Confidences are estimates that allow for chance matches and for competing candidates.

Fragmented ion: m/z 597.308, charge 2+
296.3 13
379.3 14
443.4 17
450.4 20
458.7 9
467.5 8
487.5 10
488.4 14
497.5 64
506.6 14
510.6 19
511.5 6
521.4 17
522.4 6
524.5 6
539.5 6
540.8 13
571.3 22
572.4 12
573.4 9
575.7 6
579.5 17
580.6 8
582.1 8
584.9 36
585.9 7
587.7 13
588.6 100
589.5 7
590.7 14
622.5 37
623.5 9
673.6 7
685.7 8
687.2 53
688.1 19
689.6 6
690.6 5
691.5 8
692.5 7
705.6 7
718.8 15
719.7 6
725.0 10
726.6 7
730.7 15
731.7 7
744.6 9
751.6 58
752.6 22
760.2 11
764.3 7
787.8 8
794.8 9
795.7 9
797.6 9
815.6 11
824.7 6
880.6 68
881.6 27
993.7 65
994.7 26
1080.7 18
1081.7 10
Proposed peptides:
* LSLEETAATMK [near certain, 99%]
Modified residues: none
Elemental formula: C50H88N12O19S
Calculated mass: 1192.6009 Da
Share of listed intensity explained: 57%
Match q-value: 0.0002
Order taken from the database: T9-K11
Peak labels:
| m/z | ion |
|---|---|
| 296.3 | b3-H2O |
| 379.3 | y3 |
| 443.4 | b4 |
| 450.4 | y4 |
| 497.5 | y9^2 |
| 521.4 | y5 |
| 522.4 | y5 13C |
| 588.6 | prec-H2O^2 |
| 622.5 | y6 |
| 623.5 | y6 13C |
| 673.6 | b6 |
| 726.6 | b7-H2O |
| 744.6 | b7 |
| 751.6 | y7 |
| 752.6 | y7 13C |
| 797.6 | b8-H2O |
| 815.6 | b8 |
| 880.6 | y8 |
| 881.6 | y8 13C |
| 993.7 | y9 |
| 994.7 | y9 13C |
| 1080.7 | y10 |
| 1081.7 | y10 13C |

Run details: In terms of species, the sample is from Selaginella moellendorffii. Sample conditions: run type: fraction series; material: green tissue; extract: native protein extract, size exclusion chromatography; fraction: SEC fraction 04. Cleaved with trypsin. Spectra from Orbitrap Fusion Lumos. Expect fragment mass errors of up to 0.5 m/z.